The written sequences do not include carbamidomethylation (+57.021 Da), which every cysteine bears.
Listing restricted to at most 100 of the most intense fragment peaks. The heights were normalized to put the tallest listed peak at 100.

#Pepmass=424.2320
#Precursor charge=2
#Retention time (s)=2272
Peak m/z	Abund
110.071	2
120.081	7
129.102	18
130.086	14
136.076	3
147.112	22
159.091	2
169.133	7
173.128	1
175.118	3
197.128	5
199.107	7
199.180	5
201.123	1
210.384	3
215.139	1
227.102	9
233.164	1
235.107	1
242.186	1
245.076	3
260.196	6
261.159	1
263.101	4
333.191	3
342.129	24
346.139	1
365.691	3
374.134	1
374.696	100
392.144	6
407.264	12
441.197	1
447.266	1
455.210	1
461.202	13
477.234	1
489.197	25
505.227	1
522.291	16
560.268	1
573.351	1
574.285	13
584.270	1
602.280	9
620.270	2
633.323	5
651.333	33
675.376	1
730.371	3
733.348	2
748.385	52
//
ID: VPEDFLK
Estimated confidence: firm, 99%
Could also be: n/a
PTMs: none
Chemical formula: C40H62N8O12
Theoretical neutral mass: 846.4487 Da
Error: +0.9 ppm
Intensity explained: 86%
Bonds covered: 6 of 6
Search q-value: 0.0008
From protein: L-dopachrome isomerase (LOC116288847, A0A6P8HG44)
Order not shown by the fragments: none
Peaks accounted for: 374.70 y6++; 748.39 y6; 651.33 y5; 489.20 internal PEDF; 342.13 internal PED; 147.11 y1; 129.10 y1-H2O; 522.29 y4; 130.09 y1-NH3; 407.26 y3; 227.10 internal PE; 602.28 internal PEDFL; 199.11 internal PE-CO; 120.08 F immonium; 169.13 a2; 392.14 internal EDF; 260.20 y2; 633.32 y5-H2O; 197.13 b2; 263.10 internal DF; 245.08 internal ED; 730.37 y6-H2O; 365.69 y6-H2O++; 233.16 internal FL-CO; 235.11 internal DF-CO; 374.13 internal EDF-H2O; 242.19 y2-H2O; 261.16 internal FL; 505.23 internal EDFL; 441.20 b4

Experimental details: Sample source (organism): Actinia fragacea. Sample details: material: nematocysts; extract: SDT buffer protein extract, trypsin digest. The protein sample was treated with trypsin for digestion. Instrument = Q Exactive HF.